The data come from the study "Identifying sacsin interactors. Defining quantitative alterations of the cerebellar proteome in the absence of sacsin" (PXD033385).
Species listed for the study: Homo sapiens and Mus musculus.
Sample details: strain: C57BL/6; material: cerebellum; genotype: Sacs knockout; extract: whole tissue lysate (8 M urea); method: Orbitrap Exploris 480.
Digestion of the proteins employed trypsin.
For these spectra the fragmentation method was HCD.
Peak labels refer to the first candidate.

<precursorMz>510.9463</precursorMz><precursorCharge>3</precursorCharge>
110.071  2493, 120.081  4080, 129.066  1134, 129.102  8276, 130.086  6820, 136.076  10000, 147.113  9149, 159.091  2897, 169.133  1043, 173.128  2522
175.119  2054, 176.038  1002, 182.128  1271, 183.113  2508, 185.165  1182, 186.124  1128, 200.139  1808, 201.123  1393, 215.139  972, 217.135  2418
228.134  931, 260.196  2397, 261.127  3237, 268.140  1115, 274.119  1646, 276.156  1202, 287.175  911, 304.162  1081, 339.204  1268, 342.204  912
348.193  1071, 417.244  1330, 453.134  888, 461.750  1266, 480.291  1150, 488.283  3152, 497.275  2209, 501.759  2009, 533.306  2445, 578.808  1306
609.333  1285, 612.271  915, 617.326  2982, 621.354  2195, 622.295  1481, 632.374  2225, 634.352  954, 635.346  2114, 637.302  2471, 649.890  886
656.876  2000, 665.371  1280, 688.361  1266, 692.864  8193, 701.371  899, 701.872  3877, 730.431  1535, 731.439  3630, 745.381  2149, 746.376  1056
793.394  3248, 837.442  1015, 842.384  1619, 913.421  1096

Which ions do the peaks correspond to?
147.113 (y1 +K), 461.750 (y7++), 268.140 (b2 +(-17.03)-QR), 480.291 (b4 +VI), 609.333 (b5 +E), 837.442 (b7 +LD), 497.275 (b8++ +R), 578.808 (b9++ +Y), 635.346 (b10++ +L), 692.864 (b11++ +D), 129.102 (y1-H2O), 130.086 (y1-NH3), 342.204 (internal VIE), 136.076 (imm Y)

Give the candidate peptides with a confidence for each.
(-17.03)-QRVIELDRYLDK
Chance of being right: 0.99

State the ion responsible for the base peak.
The peak at m/z 136.076 is the ion imm Y, which here means the immonium ion of tyrosine.

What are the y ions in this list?
y1 and y7.